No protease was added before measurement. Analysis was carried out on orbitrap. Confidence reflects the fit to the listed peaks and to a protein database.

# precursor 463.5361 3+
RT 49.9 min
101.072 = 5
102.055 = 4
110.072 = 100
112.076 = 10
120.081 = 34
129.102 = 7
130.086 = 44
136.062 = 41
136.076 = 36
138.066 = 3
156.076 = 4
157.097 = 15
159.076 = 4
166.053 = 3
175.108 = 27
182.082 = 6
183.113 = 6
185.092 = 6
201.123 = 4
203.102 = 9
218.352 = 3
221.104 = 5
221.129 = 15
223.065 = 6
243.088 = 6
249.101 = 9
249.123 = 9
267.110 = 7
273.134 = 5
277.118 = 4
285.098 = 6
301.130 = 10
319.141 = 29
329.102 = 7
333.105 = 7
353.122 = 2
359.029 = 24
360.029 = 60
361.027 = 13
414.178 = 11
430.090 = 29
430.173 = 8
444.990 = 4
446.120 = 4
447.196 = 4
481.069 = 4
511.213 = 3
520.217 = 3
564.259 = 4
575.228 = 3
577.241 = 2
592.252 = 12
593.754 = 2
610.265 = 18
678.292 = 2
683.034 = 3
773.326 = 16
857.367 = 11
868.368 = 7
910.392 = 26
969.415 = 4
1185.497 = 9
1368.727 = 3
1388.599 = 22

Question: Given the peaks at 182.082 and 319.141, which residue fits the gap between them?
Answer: They sit 137.059 apart, and that matches histidine (H) (residue mass 137.059).

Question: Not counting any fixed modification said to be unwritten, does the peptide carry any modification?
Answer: Modifications to report: none.

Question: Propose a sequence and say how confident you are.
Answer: TTFEHYYQHY - near certain

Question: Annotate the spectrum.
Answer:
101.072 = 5 Imm-Q
102.055 = 4 Imm-E
110.072 = 100 Imm-H
112.076 = 10 unknown
120.081 = 34 Imm-F
129.102 = 7 unknown
130.086 = 44 unknown
136.062 = 41 unknown
136.076 = 36 Imm-Y
138.066 = 3 unknown
156.076 = 4 unknown
157.097 = 15 unknown
159.076 = 4 unknown
166.053 = 3 unknown
175.108 = 27 a2
182.082 = 6 y1
183.113 = 6 unknown
185.092 = 6 b2-H2O
201.123 = 4 unknown
203.102 = 9 b2
218.352 = 3 unknown
221.104 = 5 unknown
221.129 = 15 internal TF-CO
223.065 = 6 unknown
243.088 = 6 unknown
249.101 = 9 unknown
249.123 = 9 internal TF
267.110 = 7 internal EH
273.134 = 5 unknown
277.118 = 4 internal FE
285.098 = 6 unknown
301.130 = 10 y2-H2O
319.141 = 29 y2
329.102 = 7 unknown
333.105 = 7 unknown
353.122 = 2 unknown
359.029 = 24 unknown
360.029 = 60 unknown
361.027 = 13 unknown
414.178 = 11 internal FEH
430.090 = 29 unknown
430.173 = 8 y3-NH3
444.990 = 4 unknown
446.120 = 4 unknown
447.196 = 4 y3
481.069 = 4 unknown
511.213 = 3 y7-H2O²⁺
520.217 = 3 y7²⁺
564.259 = 4 unknown
575.228 = 3 unknown
577.241 = 2 internal FEHY
592.252 = 12 y4-H2O
593.754 = 2 y8²⁺
610.265 = 18 y4
678.292 = 2 unknown
683.034 = 3 unknown
773.326 = 16 y5
857.367 = 11 unknown
868.368 = 7 unknown
910.392 = 26 y6
969.415 = 4 unknown
1185.497 = 9 unknown
1368.727 = 3 unknown
1388.599 = 22 precursor